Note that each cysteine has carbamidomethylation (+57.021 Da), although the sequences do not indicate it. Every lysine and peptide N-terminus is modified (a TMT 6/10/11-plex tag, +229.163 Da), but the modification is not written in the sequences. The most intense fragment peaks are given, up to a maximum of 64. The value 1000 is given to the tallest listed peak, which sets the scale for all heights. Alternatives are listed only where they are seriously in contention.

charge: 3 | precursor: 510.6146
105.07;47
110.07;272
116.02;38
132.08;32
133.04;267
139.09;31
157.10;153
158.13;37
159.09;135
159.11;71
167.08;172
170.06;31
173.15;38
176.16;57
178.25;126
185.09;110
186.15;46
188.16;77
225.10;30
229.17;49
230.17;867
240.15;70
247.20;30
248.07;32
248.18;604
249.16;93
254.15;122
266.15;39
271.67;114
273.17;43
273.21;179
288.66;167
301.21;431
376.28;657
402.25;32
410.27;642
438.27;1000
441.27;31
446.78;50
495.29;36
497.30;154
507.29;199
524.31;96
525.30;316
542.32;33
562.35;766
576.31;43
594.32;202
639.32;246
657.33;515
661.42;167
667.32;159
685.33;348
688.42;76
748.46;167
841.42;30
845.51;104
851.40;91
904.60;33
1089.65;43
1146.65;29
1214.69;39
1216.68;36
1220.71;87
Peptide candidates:
1. AHSCPSVWK (0.99)
Modifications: only the fixed ones
Theoretical neutral mass: 1528.8226 Da
Share of listed intensity explained: 73%
Protein match: Vitamin K-dependent protein S (PROS1, P07225)
Organism: Homo sapiens
Observed mass: 1528.822 Da
Explained peaks: 110.07 (immonium H); 133.04 (immonium C(cam)); 157.10 (PS-CO internal); 159.09 (immonium W); 167.08 (PS-H2O internal); 185.09 (PS internal); 225.10 (HS internal); 230.17 (cleaved tag); 248.07 (SC internal); 254.15 (b3-H2O++); 273.17 (y2-NH3++); 273.21 (a1+); 301.21 (b1+); 376.28 (y1+); 410.27 (a2+); 438.27 (b2+); 497.30 (a3+); 507.29 (b3-H2O+); 525.30 (b3+); 562.35 (y2+); 657.33 (a4+); 661.42 (y3+); 667.32 (b4-H2O+); 685.33 (b4+); 748.46 (y4+); 845.51 (y5+); 851.40 (b6-H2O+)

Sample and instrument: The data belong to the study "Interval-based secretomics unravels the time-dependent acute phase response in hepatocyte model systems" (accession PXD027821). The specimen is from Homo sapiens. Sample conditions: material: secretome (cell culture supernatant). The proteins had been digested by trypsin. For these measurements the instrument was Q Exactive.